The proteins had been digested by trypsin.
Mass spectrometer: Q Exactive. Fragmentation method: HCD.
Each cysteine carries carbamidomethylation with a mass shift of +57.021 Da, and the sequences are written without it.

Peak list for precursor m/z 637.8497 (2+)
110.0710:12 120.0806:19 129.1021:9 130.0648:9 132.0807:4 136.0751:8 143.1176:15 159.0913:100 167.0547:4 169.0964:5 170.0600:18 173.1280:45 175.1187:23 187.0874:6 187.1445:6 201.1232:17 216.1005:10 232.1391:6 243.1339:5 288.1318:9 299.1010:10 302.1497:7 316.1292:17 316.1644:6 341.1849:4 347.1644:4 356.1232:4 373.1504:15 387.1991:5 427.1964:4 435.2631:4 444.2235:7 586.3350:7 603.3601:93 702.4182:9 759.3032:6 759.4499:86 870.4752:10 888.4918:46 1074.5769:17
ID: SLWEGVPAFLR
P(correct): 0.99
Other contenders: none in contention
PTMs: none; Molecular formula: C61H91N15O15; Monoisotopic mass: 1273.6819 Da; Precursor error: +2.3 ppm; Matched intensity: 75%; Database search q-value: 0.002; Neutral mass: 1273.685 Da; Order not shown by the fragments: S1-L2, G5-V6, P7-L10
Peak annotations: 120.0806 is immonium F, 159.0913 is immonium W, 169.0964 is int. PA, 173.1280 is a2, 175.1187 is y1, 201.1232 is b2, 288.1318 is int. WE-CO, 316.1292 is int. WE, 316.1644 is int. PAF, 373.1504 is int. WEG, 387.1991 is b3, 586.3350 is y5-NH3, 603.3601 is y5, 759.4499 is y7, 870.4752 is y8-H2O, 888.4918 is y8, 1074.5769 is y9